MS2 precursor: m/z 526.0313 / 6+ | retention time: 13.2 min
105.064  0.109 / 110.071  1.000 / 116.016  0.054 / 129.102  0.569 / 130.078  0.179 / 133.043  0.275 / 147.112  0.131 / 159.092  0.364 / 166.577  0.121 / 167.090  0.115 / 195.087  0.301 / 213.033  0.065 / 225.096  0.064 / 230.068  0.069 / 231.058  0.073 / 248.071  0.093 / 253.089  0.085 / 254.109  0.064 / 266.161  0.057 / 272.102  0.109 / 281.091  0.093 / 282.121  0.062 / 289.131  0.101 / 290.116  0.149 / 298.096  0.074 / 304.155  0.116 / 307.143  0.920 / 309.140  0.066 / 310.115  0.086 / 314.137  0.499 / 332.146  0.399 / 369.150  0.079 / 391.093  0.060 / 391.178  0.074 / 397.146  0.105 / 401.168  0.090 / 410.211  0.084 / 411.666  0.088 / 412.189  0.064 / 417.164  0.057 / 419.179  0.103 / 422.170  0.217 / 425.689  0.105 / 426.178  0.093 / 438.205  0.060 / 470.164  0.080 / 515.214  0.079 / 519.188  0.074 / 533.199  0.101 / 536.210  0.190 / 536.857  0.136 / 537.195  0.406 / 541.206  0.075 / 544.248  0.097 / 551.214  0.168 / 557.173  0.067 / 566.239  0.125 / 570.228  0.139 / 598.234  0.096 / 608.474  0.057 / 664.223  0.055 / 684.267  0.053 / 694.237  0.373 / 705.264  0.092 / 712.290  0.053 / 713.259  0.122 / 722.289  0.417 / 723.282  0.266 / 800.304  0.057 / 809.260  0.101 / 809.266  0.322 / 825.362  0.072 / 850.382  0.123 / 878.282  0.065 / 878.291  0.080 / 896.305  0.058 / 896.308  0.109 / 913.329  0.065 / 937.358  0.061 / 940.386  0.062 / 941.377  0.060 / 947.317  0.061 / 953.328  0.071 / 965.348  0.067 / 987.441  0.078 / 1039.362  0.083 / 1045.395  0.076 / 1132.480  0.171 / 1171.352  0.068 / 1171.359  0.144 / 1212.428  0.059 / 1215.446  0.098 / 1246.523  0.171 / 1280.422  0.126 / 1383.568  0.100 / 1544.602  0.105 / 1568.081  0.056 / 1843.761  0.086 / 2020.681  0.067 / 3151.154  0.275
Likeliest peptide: HGHSC(cam)DDSC(cam)DHGKDC(cam)HDSGHKWNDC(cam)K
Posterior probability: 0.99
Mods: carbamidomethylation on C5, carbamidomethylation on C9, carbamidomethylation on C15 and carbamidomethylation on C25
Precursor mass error: -4.1 ppm
Cleavages seen: 19 of 25
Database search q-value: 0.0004
Precursor neutral mass: 3150.144 Da
Order not shown by the fragments: H1-G2, C5-D6, C9-D10, G12-D14, S18-G19
Fragment ions: imm(H) at 110.07; y2 at 307.14; y1-H2O at 129.10; b3-H2O at 314.14; y5 at 722.29; b3 at 332.15; b6 at 694.24; imm(W) at 159.09; b7 at 809.27; b2 at 195.09; prec at 3151.15; imm(C(cam)) at 133.04; y3 at 422.17; y4 at 536.21; y10 at 1246.52; y2-NH3 at 290.12; b14+++ at 536.86; y1 at 147.11; y6 at 850.38; b3++ at 166.58; a3 at 304.16; a2 at 167.09; int(HDSG) at 397.15; b4 at 419.18; y2-H2O at 289.13; y11 at 1383.57; b21++ at 1215.45; int(KWND) at 544.25; int(SC(cam)) at 248.07; y5-NH3 at 705.26; b4-H2O at 401.17; int(DHG) at 310.12; y15 at 1843.76; y12+++ at 515.21; y7 at 987.44; y4-NH3 at 519.19; int(C(cam)H) at 298.10; b16++ at 953.33; b10 at 1171.35; b17 at 2020.68; b8-H2O at 878.28; int(GHS) at 282.12; int(C(cam)DD) at 391.09; b8 at 896.31; int(HK) at 266.16

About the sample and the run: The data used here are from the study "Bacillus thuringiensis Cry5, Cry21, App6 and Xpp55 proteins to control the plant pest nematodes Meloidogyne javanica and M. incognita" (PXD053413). organism=Bacillus thuringiensis. Cleaved with trypsin. The experiment used TripleTOF 6600 as its mass spectrometer.